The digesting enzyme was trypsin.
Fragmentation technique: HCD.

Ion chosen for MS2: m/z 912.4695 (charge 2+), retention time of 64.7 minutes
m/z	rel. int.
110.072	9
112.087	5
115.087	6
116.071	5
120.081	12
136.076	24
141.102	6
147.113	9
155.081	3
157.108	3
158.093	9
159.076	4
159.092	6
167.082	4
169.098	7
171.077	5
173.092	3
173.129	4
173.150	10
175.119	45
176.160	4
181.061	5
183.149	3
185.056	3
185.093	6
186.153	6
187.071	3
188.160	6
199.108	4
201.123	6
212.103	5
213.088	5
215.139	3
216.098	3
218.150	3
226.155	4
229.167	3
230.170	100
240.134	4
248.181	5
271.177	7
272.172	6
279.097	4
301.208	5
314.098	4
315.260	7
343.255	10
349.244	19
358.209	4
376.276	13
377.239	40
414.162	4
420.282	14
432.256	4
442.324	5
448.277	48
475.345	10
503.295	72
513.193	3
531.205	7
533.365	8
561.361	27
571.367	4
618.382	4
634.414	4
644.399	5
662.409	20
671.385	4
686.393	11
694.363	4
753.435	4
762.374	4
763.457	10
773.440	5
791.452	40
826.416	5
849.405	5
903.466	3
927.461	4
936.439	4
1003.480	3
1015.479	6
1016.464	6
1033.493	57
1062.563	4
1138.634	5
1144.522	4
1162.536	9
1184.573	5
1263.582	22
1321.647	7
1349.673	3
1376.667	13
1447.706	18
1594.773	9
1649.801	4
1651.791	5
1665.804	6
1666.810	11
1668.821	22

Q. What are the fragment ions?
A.
112.087  R-17 immonium
120.081  F immonium
157.108  y1-18
158.093  y1-17
159.076  internal DA-28
167.082  internal PS-18
173.129  internal SI-28
175.119  y1
185.093  internal PS
187.071  internal DA
201.123  internal SI
215.139  internal LT
216.098  internal AGS
230.170  intact tag
271.177  y2-17
349.244  a1
358.209  y3-17
377.239  b1
420.282  a2
432.256  y4
448.277  b2
503.295  y5
531.205  internal PSSGSD
533.365  a3
561.361  b3
634.414  a4
644.399  b4-18
662.409  b4
762.374  y8
763.457  a5
773.440  b5-18
791.452  b5
849.405  y9
903.466  p-18(2+)
936.439  y10
1015.479  y11-18
1016.464  y11-17
1033.493  y11
1062.563  b8
1144.522  y12-18
1162.536  y12
1263.582  y13
1321.647  b11
1376.667  y14
1447.706  y15

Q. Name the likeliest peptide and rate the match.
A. {"[TMT6plex]-FALTEPSSGSDAGSIR": "99%"}

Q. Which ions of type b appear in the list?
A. b1, b2, b3, b4, b5, b8 and b11.

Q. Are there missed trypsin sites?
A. None were missed.

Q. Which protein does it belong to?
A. Very long-chain specific acyl-CoA dehydrogenase, mitochondrial (CG7461-RB, C9QPI7), residues 204 to 219 (other genes whose proteins hold it: 1).

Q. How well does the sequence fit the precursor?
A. The calculated m/z equals 912.4705; accordingly, the error equals -1.1 ppm.